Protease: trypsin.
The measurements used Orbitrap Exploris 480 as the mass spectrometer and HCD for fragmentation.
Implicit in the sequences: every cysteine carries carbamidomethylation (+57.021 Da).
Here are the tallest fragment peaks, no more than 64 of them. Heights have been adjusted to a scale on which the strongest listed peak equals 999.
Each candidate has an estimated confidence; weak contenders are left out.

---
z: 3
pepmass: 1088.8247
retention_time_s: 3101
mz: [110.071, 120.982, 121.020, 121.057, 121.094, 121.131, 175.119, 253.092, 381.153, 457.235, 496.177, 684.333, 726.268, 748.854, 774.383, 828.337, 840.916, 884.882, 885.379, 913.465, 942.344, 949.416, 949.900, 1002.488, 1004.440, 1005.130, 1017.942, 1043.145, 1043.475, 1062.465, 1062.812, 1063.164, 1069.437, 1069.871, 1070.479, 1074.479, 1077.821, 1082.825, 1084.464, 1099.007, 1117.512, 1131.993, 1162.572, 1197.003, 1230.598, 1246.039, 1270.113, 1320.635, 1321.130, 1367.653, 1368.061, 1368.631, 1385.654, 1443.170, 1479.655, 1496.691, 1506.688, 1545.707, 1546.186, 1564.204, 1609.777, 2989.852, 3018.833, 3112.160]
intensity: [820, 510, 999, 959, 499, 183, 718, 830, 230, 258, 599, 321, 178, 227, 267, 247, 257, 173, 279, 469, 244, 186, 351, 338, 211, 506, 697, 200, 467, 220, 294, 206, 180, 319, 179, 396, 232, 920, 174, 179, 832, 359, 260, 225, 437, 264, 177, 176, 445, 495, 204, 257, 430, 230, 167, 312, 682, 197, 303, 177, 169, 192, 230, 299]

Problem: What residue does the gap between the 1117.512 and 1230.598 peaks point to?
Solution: The gap is 113.086, which matches leucine or isoleucine (L/I), residue mass 113.084.

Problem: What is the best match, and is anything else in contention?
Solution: HDGADETSEKEQQEAIEHIDEVQNEIDR
ID confidence: almost certain

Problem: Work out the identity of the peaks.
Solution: 110.071 [imm. H], 175.119 [y(1)], 253.092 [b(2)], 381.153 [b(4)], 496.177 [b(5)], 684.333 [y(11)²⁺], 726.268 [b(7)], 748.854 [y(12)²⁺], 774.383 [y(6)], 828.337 [b(15)²⁺], 840.916 [y(14)²⁺], 884.882 [b(16)²⁺], 885.379 [b(16)²⁺ iso1], 942.344 [b(9)], 949.416 [b(17)²⁺], 1002.488 [y(8)], 1017.942 [b(18)²⁺], 1074.479 [b(19)²⁺], 1082.825 [precursor-H2O³⁺], 1117.512 [y(9)], 1131.993 [b(20)²⁺], 1230.598 [y(10)], 1246.039 [b(22)²⁺], 1270.113 [y(21)²⁺], 1320.635 [y(22)²⁺], 1321.130 [y(22)²⁺ iso1], 1367.653 [y(11)], 1479.655 [y(12)-NH3], 1496.691 [y(12)], 1506.688 [y(26)²⁺], 1564.204 [y(27)²⁺], 1609.777 [y(13)]

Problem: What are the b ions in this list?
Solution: b2, b4, b5, b7, b9, b15, b16, b17, b18, b19, b20 and b22.

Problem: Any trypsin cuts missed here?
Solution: n = 1; after K10.